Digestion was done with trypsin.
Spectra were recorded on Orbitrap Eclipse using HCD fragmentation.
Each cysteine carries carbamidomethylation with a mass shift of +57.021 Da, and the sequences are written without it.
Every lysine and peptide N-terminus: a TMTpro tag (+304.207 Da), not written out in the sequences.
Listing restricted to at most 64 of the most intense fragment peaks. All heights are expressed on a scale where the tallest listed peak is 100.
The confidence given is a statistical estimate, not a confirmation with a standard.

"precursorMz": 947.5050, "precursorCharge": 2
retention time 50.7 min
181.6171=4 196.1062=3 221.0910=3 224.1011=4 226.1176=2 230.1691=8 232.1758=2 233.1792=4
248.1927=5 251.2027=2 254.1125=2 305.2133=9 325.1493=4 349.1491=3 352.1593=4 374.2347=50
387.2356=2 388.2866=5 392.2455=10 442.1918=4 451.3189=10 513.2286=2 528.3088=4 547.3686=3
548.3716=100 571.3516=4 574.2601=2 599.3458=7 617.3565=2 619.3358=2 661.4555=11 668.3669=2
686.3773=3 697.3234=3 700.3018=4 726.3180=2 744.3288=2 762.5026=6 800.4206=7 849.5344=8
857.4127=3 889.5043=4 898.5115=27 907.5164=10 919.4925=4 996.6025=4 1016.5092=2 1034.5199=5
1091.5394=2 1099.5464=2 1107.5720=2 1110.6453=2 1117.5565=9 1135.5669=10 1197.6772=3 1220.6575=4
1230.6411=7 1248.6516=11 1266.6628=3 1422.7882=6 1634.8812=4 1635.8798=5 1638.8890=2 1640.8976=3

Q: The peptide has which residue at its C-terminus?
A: Residue: lysine (K).

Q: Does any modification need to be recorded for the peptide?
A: Yes: phosphorylation on S1.

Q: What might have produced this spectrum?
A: S[+79.9663]PGASNFSTLPK (99%)

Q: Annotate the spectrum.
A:
mz,ion
548.3716,y2+
898.5115,parent-H3PO4++
1248.6516,b10-H3PO4+
661.4555,y3+
451.3189,y1+
1135.5669,b9-H3PO4+
305.2133,whole tag
849.5344,y5+
800.4206,b6-H3PO4+
599.3458,y8++
1422.7882,y11+
762.5026,y4+
1034.5199,b8-H3PO4+
528.3088,b3-H3PO4+
996.6025,y6+
686.3773,b5-H3PO4+
1197.6772,y8+
349.1491,int. SNF
697.3234,b4+
1110.6453,y7+
574.2601,int. PGASNF
226.1176,int. PGA

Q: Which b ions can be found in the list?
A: b4.

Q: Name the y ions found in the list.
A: y1, y2, y3, y4, y5, y6, y7, y8 and y11.

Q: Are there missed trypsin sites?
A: Missed cleavages: none.

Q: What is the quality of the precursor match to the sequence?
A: The computed m/z is 947.5020; the error is therefore +3.2 ppm.